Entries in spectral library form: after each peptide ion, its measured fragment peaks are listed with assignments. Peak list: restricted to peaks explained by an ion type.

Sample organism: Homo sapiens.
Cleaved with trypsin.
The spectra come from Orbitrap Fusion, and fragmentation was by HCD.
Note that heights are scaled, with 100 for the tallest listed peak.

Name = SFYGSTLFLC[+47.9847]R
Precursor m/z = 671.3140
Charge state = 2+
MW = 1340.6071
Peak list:
(120.081 32) <immonium F>
(136.076 67) <immonium Y>
(175.120 91) <y1>
(197.129 4) <internal-TL-H2O>
(207.114 100) <a2>
(215.140 4) <internal-TL>
(221.093 6) <internal-YG>
(235.108 32) <b2>
(326.115 79) <y2>
(380.162 3) <b3-H2O>
(398.172 3) <b3>
(437.181 4) <b4-H2O>
(439.199 50) <y3>
(455.193 3) <b4>
(586.267 59) <y4>
(699.352 15) <y5>
(782.394 5) <y6-H2O>
(800.400 6) <y6>
(926.447 3) <y8-H2O>
(944.454 6) <y8>
(1107.512 4) <y9>
$$$$
Reliability: highly likely